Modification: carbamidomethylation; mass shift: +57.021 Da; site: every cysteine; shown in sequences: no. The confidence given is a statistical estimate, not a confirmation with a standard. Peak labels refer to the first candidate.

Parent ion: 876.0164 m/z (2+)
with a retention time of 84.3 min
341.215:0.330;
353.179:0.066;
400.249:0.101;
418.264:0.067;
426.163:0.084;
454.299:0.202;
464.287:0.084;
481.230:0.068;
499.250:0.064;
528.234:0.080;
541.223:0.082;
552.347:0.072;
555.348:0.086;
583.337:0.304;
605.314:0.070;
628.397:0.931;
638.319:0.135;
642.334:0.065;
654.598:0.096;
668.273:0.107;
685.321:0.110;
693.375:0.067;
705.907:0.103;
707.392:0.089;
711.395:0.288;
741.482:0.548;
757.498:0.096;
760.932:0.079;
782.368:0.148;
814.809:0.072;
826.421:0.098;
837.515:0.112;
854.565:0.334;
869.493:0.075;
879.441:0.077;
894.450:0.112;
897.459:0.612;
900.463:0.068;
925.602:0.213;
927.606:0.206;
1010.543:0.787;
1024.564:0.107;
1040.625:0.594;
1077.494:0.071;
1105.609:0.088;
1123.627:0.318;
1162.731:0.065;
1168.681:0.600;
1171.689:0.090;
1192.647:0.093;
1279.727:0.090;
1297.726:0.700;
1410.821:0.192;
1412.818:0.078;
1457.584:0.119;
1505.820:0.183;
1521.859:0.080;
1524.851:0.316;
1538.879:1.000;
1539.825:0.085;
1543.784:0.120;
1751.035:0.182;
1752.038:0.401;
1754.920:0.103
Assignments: 418.264 is y4, 628.397 is y6 +PL, 741.482 is y7 +I, 854.565 is y8 +I, 925.602 is y9 +A, 1040.625 is y10 +D, 1168.681 is y11 +Q, 1297.726 is y12 +E, 1410.821 is y13 +I, 705.907 is y13++, 1538.879 is y14 +Q, 341.215 is b3 +LVQ, 454.299 is b4 +I, 583.337 is b5 +E, 711.395 is b6 +Q, 826.421 is b7 +D, 897.459 is b8 +A, 1010.543 is b9 +I, 1123.627 is b10 +I, 400.249 is y4-H2O, 1279.727 is y12-H2O, 760.932 is y14-H2O++, 879.441 is b8-H2O, 1105.609 is b10-H2O, 555.348 is a5, 499.250 is int QIEQ
Proposed peptide: LVQIEQDAIIPLASIK - 99%
Calculated mass: 1750.0240 Da; Share of listed intensity explained: 67%; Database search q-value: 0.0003; Measured neutral mass: 1750.018 Da; Order not fixed by the main ion series: L1-V2, P11-L12, A13-K16

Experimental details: Peptides were produced with trypsin as the protease. These spectra were measured on timsTOF Pro.